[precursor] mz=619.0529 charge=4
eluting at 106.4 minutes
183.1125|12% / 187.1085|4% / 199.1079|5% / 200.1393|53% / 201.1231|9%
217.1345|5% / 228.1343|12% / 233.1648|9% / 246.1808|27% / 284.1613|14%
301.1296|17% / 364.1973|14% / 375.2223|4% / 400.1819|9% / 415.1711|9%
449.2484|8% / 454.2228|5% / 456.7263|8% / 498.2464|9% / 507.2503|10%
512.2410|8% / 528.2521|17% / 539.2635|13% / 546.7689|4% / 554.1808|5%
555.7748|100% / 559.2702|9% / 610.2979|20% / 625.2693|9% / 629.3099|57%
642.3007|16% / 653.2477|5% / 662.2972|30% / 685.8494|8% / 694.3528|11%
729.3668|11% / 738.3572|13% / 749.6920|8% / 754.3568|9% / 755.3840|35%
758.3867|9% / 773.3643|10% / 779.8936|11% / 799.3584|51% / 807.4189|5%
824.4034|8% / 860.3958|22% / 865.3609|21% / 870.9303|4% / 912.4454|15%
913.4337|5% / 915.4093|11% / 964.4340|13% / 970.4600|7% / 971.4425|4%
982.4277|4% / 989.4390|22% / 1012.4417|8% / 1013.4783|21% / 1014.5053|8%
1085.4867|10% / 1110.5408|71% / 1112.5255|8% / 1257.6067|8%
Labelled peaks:
246.1808: y2
375.2223: y3
662.2972: y6
799.3584: y7
400.1819: y7++
912.4454: y8
456.7263: y8++
1013.4783: y9
507.2503: y9++
1110.5408: y10
555.7748: y10++
1257.6067: y11
629.3099: y11++
685.8494: y12++
729.3668: y13++
779.8936: y14++
228.1343: b2
528.2521: b4
642.3007: b5
755.3840: b6
915.4093: b7
498.2464: y9-H2O++
546.7689: y10-H2O++
625.2693: b5-NH3
738.3572: b6-NH3
1085.4867: b9-H2O
200.1393: a2
183.1125: SL-H2O internal
199.1079: PT internal
201.1231: SL internal
301.1296: YH internal
415.1711: YHN internal
449.2484: PTIH internal
Assignment: NLYHNLC(+57.02)TSLFPTIHGN(+0.98)DEVK
Confidence in the match: near certain
Precursor error: +3.3 ppm
Explained intensity: 70%
Species: Homo sapiens
Neutral mass: 2472.182 Da

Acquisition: Biological source: Homo sapiens. Recorded for this sample: run type: fraction series; material: cell lysate tryptic digest; method: 2D SCX-RP UHPLC-MS/MS, long gradients; fraction: SCX 100 mM salt step. The peptides result from digestion with trypsin. MS/MS fragmentation: HCD.